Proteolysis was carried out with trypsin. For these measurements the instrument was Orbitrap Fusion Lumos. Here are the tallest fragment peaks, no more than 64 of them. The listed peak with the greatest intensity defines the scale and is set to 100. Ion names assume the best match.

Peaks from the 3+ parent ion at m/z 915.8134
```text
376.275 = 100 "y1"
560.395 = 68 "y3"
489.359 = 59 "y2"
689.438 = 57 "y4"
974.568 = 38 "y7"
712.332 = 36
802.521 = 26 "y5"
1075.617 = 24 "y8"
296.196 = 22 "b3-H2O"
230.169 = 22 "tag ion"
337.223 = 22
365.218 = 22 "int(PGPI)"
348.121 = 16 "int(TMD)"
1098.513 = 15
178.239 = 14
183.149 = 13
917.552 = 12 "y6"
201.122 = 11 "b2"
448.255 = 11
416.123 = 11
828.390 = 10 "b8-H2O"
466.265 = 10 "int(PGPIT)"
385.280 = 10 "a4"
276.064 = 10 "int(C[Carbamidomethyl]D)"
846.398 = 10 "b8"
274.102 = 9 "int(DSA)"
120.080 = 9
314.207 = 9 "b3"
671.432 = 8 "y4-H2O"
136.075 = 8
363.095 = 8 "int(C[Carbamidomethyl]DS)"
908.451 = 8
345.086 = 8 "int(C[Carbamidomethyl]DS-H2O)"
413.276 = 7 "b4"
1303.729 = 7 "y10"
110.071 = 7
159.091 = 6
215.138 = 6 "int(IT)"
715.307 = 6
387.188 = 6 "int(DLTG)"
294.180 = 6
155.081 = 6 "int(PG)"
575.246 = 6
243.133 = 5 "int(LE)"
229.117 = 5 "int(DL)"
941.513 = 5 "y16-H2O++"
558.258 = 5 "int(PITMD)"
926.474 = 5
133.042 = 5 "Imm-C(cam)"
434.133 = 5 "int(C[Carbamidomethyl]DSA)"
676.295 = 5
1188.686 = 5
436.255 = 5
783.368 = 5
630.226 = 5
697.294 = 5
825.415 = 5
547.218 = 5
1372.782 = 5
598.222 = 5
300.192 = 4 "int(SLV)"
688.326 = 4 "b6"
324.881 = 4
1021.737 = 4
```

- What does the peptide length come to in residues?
  24 amino acid residues.

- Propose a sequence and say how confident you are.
  1. LSLVC[Carbamidomethyl]DSAPGPITMDLTGDLEALK[TMT6plex] (prob. 99%)

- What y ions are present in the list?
  y1, y2, y3, y4, y5, y6, y7, y8 and y10.

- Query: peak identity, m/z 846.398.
  m/z 846.398 is assigned as b8, that is, the first 8 residues (LSLVCDSA), charge 1+.

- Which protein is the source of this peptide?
  Rho GDP dissociation inhibitor beta (ARHGDIB, A0ABI7ZW65), residues 110 to 133.